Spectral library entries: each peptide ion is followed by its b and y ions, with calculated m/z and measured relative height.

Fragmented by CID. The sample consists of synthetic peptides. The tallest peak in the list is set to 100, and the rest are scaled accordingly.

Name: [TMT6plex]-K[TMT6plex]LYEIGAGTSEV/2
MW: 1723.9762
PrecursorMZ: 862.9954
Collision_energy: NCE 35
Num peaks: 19
563.267 2 y6
581.865 24 b6++
587.428 9 b1
617.384 28 b7++
620.289 6 y7
645.895 31 b8++
696.419 44 b9++
700.512 9 b2
733.373 7 y8
739.935 26 b10++
804.456 100 b11++
992.618 31 b4
1025.479 2 y10
1105.702 34 b5
1162.724 14 b6
1233.761 15 b7
1290.782 6 b8
1391.830 3 b9
1478.862 1 b10

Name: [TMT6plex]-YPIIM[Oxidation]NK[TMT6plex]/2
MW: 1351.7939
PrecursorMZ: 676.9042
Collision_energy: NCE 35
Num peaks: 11
376.276 10 y1
393.234 97 b1
480.791 22 y6++
490.319 13 y2
603.370 14 b3
637.354 13 y3
716.454 15 b4
750.438 9 y4
863.490 6 b5
960.575 100 y6
977.533 7 b6

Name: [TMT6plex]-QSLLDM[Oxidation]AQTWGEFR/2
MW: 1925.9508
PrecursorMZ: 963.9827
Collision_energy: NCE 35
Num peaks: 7
322.187 12 y2
558.345 12 b3
671.429 25 b4
786.456 100 b5
923.437 38 y7
1141.510 50 y9
1256.536 12 y10

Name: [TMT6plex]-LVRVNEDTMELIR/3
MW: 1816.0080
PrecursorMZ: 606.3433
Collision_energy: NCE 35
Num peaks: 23
175.119 5 y1
288.203 16 y2
299.716 2 b3++
343.254 5 b1
401.287 9 y3
406.271 5 b5++
442.323 7 b2
470.793 5 b6++
528.306 53 b7++
530.330 9 y4
560.769 5 y9++
578.830 28 b8++
598.424 2 b3
644.350 9 b9++
661.370 7 y5
688.354 5 y11++
708.871 58 b10++
737.888 7 y12++
762.418 23 y6
765.413 100 b11++
821.955 14 b12++
877.445 7 y7
1055.605 5 b7

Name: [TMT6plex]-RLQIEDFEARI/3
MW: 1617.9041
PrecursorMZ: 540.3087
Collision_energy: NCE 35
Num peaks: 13
359.240 37 y3
435.274 7 b5++
440.214 7 y7++
488.283 2 y4
492.787 44 b6++
496.756 17 y8++
566.322 7 b7++
617.327 10 y10++
630.843 100 b8++
635.351 17 y5
666.361 7 b9++
750.378 7 y6
879.421 2 y7

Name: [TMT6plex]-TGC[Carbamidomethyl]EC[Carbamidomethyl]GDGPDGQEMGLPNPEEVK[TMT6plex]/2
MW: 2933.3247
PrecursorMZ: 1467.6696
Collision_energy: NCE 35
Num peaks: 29
475.344 2 y2
548.270 2 b3
604.387 4 y3
677.313 4 b4
736.387 1 y11++
830.482 18 y5
837.343 4 b5
894.365 3 b6
944.525 1 y6
1009.392 100 b7
1041.578 46 y7
1066.413 4 b8
1154.662 5 y8
1163.466 1 b9
1211.683 13 y9
1274.054 2 y21++
1278.493 59 b10
1302.564 1 y22++
1335.514 3 b11
1342.724 9 y10
1592.615 7 b13
1599.825 1 y12
1656.846 46 y13
1723.656 6 b14
1771.873 4 y14
1780.677 4 b15
1868.926 1 y15
1893.761 24 b16
1925.948 49 y16